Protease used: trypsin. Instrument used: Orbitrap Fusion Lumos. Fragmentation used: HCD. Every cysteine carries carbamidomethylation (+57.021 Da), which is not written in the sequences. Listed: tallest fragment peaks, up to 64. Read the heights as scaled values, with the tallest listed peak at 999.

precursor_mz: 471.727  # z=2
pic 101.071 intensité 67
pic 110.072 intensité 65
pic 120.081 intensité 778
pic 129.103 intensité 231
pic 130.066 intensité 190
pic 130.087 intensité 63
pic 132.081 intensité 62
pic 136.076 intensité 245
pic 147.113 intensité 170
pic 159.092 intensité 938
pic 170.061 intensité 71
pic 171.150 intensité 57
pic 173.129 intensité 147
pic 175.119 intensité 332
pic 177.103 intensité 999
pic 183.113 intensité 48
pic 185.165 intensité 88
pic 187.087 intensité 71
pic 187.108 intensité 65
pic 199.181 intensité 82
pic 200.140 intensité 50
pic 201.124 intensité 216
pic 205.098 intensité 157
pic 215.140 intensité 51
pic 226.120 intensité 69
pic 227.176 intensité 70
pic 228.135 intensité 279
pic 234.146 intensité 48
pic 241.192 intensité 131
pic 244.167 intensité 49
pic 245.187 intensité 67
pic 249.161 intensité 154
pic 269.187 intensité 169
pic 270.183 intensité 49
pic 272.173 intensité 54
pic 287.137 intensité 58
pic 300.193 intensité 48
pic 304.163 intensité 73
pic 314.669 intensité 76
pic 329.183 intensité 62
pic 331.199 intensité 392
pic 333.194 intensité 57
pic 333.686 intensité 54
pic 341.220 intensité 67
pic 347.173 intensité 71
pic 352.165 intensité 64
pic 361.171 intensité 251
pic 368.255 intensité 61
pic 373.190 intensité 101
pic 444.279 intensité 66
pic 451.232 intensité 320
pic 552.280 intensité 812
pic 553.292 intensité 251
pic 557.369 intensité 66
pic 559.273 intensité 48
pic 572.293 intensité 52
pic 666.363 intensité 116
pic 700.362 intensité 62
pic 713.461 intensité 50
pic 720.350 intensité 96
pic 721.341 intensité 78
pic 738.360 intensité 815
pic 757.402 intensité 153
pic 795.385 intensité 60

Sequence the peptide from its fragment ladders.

In neutral form, the 2+ precursor at m/z 471.727 has a mass of 941.439 Da.

y series, C-terminal residue first, counted from water plus a proton (19.018):
y1 175.119: +156.101 = R
y2 304.163: +129.044 = E
y3 451.232: +147.069 = F
y4 552.280: +101.048 = T
y5 738.360: +186.080 = W
Interval from the last y ion to the full peptide (MH+): 204.09 = a gap consistent with F + G

That gives [204.09]WTFER; these steps do not settle the rest.

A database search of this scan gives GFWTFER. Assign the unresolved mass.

204.09 = GF (calculated 204.090)
Total: 941.440 Da calculated, 941.439 Da from the precursor.

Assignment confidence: very high
Ions assigned: 175.119 is y1, 304.163 is y2, 451.232 is y3, 552.280 is y4, 738.360 is y5, 205.098 is b2, 287.137 is y2-NH3, 720.350 is y5-H2O, 361.171 is y5-NH3++, 187.087 is b2-H2O, 177.103 is a2, 120.081 is immonium F, 159.092 is immonium W